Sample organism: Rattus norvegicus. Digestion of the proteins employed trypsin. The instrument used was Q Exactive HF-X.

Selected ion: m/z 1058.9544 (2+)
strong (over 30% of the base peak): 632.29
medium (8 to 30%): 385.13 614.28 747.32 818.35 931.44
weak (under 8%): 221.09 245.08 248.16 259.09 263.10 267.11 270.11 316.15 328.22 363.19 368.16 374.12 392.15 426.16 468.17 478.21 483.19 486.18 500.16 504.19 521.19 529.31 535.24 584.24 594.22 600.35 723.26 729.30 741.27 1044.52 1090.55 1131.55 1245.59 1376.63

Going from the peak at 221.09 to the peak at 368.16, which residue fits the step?
The match is phenylalanine (F): gap 147.07, residue mass 147.07.

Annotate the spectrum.
221.09 = b2; 248.16 = y2; 259.09 = internal EE; 263.10 = internal FD; 270.11 = internal DPG; 363.19 = y3; 368.16 = b3; 374.12 = internal DEE; 478.21 = y4; 483.19 = b4; 486.18 = internal PGDDT; 521.19 = internal FDEE; 535.24 = y5; 594.22 = b5-18; 614.28 = y6-18; 632.29 = y6; 723.26 = b6-18; 729.30 = y7-18; 741.27 = b6; 747.32 = y7; 818.35 = y8; 931.44 = y9; 1044.52 = y10; 1131.55 = y11; 1245.59 = y12; 1376.63 = y13

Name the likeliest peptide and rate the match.
GYFDEEMNSILADPGDDTK
Certainty: 99%

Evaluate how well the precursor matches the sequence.
Using the theoretical m/z of 1058.9544, one obtains an error of 0.0 ppm.

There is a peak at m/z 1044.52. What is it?
m/z 1044.52 is due to y10, that is, the last 10 residues (ILADPGDDTK), charge 1+.